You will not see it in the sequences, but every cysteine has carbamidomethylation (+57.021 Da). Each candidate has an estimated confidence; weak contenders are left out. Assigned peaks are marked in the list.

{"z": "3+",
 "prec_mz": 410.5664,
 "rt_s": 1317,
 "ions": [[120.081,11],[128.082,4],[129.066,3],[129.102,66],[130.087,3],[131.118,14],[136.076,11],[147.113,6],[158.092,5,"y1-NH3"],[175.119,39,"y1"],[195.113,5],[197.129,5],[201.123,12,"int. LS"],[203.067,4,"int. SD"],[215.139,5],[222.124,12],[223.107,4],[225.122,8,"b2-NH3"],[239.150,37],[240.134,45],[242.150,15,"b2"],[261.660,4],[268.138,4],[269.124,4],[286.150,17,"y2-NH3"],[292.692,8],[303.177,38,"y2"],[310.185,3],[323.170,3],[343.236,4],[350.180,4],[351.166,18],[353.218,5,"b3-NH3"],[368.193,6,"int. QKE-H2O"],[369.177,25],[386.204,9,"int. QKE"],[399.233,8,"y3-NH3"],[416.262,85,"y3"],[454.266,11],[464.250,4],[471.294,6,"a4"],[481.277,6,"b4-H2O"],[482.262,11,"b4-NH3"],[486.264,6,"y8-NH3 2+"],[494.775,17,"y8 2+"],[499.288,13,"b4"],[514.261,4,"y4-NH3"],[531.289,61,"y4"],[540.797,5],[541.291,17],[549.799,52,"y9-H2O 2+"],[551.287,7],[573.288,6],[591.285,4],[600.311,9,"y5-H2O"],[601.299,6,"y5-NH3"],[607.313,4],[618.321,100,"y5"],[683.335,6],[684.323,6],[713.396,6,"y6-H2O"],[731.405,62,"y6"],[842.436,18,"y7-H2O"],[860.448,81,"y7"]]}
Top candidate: IQKELSDLQR - very high, 99%
Molecular formula: C52H92N16O18 | Explained intensity: 65% | Bonds covered: 8 of 9 | Neutral mass: 1228.677 Da | Residues whose order the peaks leave open: I1-Q2

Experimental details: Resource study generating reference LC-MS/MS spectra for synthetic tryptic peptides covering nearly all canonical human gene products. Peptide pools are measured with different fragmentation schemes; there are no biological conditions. Recorded for this sample: run type: standard. Fragmentation: HCD. The peptides are synthetic standards.